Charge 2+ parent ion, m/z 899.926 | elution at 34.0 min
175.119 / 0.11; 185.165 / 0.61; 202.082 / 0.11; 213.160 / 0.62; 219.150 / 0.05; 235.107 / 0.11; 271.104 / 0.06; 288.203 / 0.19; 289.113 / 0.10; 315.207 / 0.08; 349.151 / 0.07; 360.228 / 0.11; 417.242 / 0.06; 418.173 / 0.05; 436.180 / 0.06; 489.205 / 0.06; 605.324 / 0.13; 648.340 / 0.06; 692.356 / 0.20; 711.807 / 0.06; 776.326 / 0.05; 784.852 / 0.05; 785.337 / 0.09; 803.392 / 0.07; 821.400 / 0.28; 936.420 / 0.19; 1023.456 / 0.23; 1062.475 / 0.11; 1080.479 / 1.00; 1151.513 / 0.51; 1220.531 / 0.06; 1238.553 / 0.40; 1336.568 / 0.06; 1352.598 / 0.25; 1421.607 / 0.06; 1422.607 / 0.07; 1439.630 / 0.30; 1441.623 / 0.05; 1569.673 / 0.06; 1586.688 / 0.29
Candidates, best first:
* IVFSNSAGSDESSTELR (99%)
Modifications: none
Molecular formula: C74H119N21O31
Share of listed intensity explained: 94%
Bond coverage: 14 of 16
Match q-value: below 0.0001
Order not fixed by the main ion series: I1-V2, S13-T14
Assignments: 175.119 y1, 185.165 a2, 202.082 int. SN, 213.160 b2, 235.107 int. FS, 271.104 int. SNS-H2O, 288.203 y2, 289.113 int. SNS, 349.151 int. FSN, 360.228 b3, 417.242 y3, 436.180 int. FSNS, 605.324 y5, 648.340 b6, 692.356 y6, 711.807 y14-NH3^2, 784.852 y15-H2O^2, 785.337 y15-NH3^2, 803.392 y7-H2O, 821.400 y7, 936.420 y8, 1023.456 y9, 1062.475 y10-H2O, 1080.479 y10, 1151.513 y11, 1220.531 y12-H2O, 1238.553 y12, 1352.598 y13, 1421.607 y14-H2O, 1422.607 y14-NH3, 1439.630 y14, 1569.673 y15-NH3, 1586.688 y15

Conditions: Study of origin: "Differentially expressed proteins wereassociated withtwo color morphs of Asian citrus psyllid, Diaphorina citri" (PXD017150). The biological source of the sample is Diaphorina citri. The study compares protein profiles of blue and non-blue (gray and yellow) color morphs of the Asian citrus psyllid, which differ in flight capacity and in how efficiently they transmit the Huanglongbing-associated bacterium. It also asks how infection with that bacterium changes the abundance of immunity-related proteins in each morph. Enzyme used for proteolysis: trypsin. Measurements were performed with Q Exactive as the instrument.